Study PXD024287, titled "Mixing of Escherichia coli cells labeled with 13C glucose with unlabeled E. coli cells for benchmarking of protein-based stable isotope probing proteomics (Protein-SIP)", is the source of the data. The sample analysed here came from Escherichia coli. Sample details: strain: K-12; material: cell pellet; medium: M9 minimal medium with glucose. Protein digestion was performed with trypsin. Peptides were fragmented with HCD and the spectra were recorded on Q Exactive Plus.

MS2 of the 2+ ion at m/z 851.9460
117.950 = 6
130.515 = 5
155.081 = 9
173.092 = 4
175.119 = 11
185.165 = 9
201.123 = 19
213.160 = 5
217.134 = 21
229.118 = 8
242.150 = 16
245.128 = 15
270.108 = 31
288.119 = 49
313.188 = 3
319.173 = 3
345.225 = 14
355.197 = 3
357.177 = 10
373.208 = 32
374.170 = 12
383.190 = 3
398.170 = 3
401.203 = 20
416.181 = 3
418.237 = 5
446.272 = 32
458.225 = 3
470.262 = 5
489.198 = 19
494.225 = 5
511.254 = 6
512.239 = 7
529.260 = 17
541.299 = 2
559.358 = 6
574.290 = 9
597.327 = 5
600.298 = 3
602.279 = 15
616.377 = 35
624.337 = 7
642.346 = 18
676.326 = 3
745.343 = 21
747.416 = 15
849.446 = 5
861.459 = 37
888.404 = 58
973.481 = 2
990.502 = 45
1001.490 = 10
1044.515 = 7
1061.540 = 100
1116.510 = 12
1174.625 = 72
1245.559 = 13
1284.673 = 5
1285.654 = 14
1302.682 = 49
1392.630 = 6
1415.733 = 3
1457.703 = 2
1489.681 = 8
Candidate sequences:
1) ATDIQLAENMGITGLR	99%
Monoisotopic mass: 1701.8720 Da
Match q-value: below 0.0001
Organism: Escherichia coli
Neutral mass: 1701.877 Da
Residues whose order the peaks leave open: A1-T2, G14-L15
Peak identities: 155.08 is b(2)-H2O; 173.09 is b(2); 175.12 is y(1); 201.12 is internal DI-CO; 229.12 is internal DI; 242.15 is internal IQ; 270.11 is b(3)-H2O; 288.12 is b(3); 313.19 is internal QLA; 345.23 is y(3); 357.18 is internal DIQ; 373.21 is a(4); 383.19 is b(4)-H2O; 401.20 is b(4); 446.27 is y(4); 458.23 is internal TDIQ; 470.26 is internal DIQL; 511.25 is b(5)-H2O; 512.24 is b(5)-NH3; 529.26 is b(5); 559.36 is y(5); 616.38 is y(6); 624.34 is b(6)-H2O; 642.35 is b(6); 747.42 is y(7); 861.46 is y(8); 973.48 is y(9)-NH3; 990.50 is y(9); 1044.52 is y(10)-NH3; 1061.54 is y(10); 1174.63 is y(11); 1284.67 is y(12)-H2O; 1285.65 is y(12)-NH3; 1302.68 is y(12)
Probable second peptide in the scan: LVPFEDLPDEEVGSR, 2+, precursor 851.42. Ions: 213.16 is b(2); 319.17 is y(3); 676.33 is y(6); 888.40 is y(8); 1001.49 is y(9); 1116.51 is y(10); 1245.56 is y(11); 1392.63 is y(12); 1489.68 is y(13)